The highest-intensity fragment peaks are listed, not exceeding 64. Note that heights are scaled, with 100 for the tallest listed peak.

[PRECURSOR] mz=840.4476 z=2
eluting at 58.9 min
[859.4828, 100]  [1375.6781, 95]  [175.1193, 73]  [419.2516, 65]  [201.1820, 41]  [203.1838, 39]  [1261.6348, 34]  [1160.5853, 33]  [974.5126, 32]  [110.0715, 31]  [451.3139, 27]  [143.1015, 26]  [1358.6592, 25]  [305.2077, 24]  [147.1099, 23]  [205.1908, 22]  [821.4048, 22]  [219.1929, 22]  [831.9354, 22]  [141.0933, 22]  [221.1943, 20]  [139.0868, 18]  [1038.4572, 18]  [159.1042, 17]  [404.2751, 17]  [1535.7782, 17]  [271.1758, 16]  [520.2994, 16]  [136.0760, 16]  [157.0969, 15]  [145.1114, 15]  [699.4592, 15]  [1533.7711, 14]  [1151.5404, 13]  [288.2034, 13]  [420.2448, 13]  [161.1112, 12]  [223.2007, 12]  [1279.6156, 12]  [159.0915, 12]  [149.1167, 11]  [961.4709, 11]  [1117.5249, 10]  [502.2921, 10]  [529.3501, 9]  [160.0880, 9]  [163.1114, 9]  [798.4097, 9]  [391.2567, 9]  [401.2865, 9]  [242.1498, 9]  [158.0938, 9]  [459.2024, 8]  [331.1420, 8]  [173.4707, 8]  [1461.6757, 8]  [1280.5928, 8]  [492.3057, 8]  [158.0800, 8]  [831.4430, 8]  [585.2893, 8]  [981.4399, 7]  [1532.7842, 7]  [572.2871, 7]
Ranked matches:
1. [iTRAQ8plex]-NTWDC[Carbamidomethyl]GLQILR	99%
PTMs: an iTRAQ 8-plex tag on the N-terminus and carbamidomethylation on C5
Calculated mass: 1678.8768 Da
Share of listed intensity explained: 54%
Bond coverage: 10 of 10
Neutral mass: 1678.881 Da
Order not fixed by the main ion series: none
Explained peaks: 158.0938 y1-NH3, 159.0915 immonium W, 175.1193 y1, 242.1498 LQ internal, 271.1758 y2-NH3, 288.2034 y2, 331.1420 C[Carbamidomethyl]GL internal, 391.2567 a1, 401.2865 y3, 419.2516 b1, 459.2024 C[Carbamidomethyl]GLQ internal, 492.3057 a2, 502.2921 b2-H2O, 520.2994 b2, 529.3501 y4, 572.2871 y9-NH3++, 699.4592 y6, 821.4048 b4, 831.4430 p-H2O++, 831.9354 p-NH3++, 859.4828 y7, 974.5126 y8, 981.4399 b5, 1038.4572 b6, 1151.5404 b7, 1160.5853 y9, 1261.6348 y10, 1279.6156 b8, 1375.6781 b9-NH3

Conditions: The sample comes from Sus scrofa domesticus. Sample conditions: run type: fraction series; strain: Duroc x Landrace x Large White crossbred; material: longissimus dorsi skeletal muscle; multiplexed diets: control (1.31% lysine), lysine deficiency (0.83% lysine), lysine rescue, pooled reference; fraction: 8. The digest was prepared with trypsin. MS instrument: Orbitrap Fusion | fragmentation: HCD.